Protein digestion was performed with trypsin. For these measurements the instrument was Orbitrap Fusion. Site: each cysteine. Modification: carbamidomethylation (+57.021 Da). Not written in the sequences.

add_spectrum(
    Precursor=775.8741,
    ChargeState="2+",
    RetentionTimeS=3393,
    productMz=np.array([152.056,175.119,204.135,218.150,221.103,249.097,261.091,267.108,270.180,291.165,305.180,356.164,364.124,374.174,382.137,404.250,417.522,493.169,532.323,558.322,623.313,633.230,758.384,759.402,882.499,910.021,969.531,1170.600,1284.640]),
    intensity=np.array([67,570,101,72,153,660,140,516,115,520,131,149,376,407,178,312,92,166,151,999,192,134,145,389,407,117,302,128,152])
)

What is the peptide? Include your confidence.
EHDEASPNLPGVSAK
Est. probability: 99%
Alternative assignments: none found

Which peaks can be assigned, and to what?
558.32 -> y6, 249.10 -> b2-H2O, 267.11 -> b2, 882.50 -> y9, 364.12 -> b3-H2O, 404.25 -> y4, 969.53 -> y10, 382.14 -> b3, 493.17 -> b4-H2O, 1284.64 -> y13, 305.18 -> y3, 218.15 -> y2

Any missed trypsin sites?
The peptide contains none.